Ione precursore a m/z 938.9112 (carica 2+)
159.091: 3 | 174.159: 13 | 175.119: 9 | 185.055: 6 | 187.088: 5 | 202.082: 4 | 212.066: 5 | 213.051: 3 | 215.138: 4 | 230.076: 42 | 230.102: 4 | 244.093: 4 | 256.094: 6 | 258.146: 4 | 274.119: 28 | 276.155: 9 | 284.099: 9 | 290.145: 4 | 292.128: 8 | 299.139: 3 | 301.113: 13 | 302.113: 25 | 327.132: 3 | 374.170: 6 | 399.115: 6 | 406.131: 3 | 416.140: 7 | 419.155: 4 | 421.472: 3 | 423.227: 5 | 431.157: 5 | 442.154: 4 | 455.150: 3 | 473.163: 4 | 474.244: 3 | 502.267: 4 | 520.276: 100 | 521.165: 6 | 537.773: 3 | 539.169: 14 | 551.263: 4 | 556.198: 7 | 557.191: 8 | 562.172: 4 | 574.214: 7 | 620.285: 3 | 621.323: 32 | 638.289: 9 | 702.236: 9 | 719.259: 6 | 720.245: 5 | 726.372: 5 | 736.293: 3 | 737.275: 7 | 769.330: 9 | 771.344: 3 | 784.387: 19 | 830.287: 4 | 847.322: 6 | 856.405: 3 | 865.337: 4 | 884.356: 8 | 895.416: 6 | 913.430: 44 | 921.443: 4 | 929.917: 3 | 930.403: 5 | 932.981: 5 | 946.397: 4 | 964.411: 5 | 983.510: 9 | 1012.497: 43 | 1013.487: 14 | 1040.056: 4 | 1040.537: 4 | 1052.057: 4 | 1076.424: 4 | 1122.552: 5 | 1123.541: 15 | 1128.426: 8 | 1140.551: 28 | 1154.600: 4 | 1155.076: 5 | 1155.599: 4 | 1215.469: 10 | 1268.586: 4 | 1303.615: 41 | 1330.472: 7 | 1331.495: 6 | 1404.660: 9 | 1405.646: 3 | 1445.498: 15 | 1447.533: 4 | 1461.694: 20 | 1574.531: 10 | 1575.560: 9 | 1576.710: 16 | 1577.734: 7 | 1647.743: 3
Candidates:
1) DNADGTYQVEYTPFEK, 99%
Mods: none
Mass error: -4.5 ppm
Intensity explained: 61%
Backbone bonds with an ion: 13 of 15
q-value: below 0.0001
Explained peaks: 520.276 = y4, 913.430 = y7, 1012.497 = y8, 230.076 = b2, 1303.615 = y10, 621.323 = y5, 1140.551 = y9, 1461.694 = y12, 784.387 = y6, 1576.710 = y13, 1123.541 = y9-NH3, 301.113 = b3, 276.155 = y2, 1404.660 = y11, 557.191 = b6-NH3, 292.128 = int. YQ, 556.198 = b6-H2O, 574.214 = b6, 737.275 = b7, 416.140 = b4, 374.170 = int. PFE, 719.259 = b7-H2O, 399.115 = b4-NH3, 847.322 = b8-H2O, 895.416 = y7-H2O, 423.227 = y3, 212.066 = b2-H2O, 1122.552 = y9-H2O, 930.403 = precursor-NH3^2+, 720.245 = b7-NH3, 964.411 = b9, 1076.424 = b10-NH3, 865.337 = b8, 202.082 = a2, 244.093 = int. ADG, 502.267 = y4-H2O, 473.163 = b5, 946.397 = b9-H2O, 258.146 = y2-H2O, 929.917 = precursor-H2O^2+, 213.051 = b2-NH3, 1647.743 = y14, 455.150 = b5-H2O
Probably mixed in: DWEDDSDEDMSNFDR (2+), giving 175.119 = y1, 290.145 = y2, 302.113 = b2, 431.157 = b3, 638.289 = y5, 769.330 = y6, 884.356 = y7, 1128.426 = y9

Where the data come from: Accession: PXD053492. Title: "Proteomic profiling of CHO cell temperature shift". The sample was obtained from Cricetulus griseus. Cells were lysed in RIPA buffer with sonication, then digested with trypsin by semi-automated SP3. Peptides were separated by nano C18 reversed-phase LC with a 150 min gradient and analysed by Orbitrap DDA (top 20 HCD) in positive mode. Recorded for this sample: strain: CHO-K1 (monoclonal antibody producing); material: cells; medium: SFM-II; treatment: 37 °C (no shift). The protease here was trypsin. Instrument = Orbitrap Eclipse; fragmentation = HCD.